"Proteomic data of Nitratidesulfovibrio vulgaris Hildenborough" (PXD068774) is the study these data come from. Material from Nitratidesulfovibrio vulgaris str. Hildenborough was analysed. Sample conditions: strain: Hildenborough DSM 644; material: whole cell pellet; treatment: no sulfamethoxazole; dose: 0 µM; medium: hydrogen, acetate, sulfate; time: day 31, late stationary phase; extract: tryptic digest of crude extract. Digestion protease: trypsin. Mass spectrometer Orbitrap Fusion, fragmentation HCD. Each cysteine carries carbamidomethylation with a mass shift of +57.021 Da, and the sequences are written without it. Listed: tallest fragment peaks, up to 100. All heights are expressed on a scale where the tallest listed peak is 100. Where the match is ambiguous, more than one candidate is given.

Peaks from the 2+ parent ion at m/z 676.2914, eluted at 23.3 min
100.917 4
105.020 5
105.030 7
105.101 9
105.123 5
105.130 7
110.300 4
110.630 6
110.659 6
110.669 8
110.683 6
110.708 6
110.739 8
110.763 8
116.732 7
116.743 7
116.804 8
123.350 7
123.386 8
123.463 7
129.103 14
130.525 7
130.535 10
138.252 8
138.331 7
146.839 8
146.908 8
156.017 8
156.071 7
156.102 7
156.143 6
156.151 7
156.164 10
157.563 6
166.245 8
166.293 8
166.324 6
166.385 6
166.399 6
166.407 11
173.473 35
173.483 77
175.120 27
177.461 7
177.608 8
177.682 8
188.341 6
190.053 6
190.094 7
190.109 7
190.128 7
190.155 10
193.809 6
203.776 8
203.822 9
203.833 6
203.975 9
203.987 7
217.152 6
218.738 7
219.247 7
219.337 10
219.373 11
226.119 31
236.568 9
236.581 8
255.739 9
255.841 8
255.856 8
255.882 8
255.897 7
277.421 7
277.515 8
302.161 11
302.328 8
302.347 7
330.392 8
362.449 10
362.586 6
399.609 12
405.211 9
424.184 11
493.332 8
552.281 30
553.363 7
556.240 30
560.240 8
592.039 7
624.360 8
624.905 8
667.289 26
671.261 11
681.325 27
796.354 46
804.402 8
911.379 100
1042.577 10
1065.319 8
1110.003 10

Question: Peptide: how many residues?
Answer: 11 residues.

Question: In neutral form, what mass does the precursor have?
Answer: Subtract 1.00728 from the m/z and multiply the result by 2: 1350.568 Da.

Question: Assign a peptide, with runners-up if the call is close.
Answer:
1) [-17.0265]-QSNKDDEFTER, very high, 99%

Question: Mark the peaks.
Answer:
175.120,y1
405.211,y3
424.184,b4-NH3
552.281,y4
556.240,b5
667.289,precursor-H2O²⁺
671.261,b6
681.325,y5
796.354,y6
911.379,y7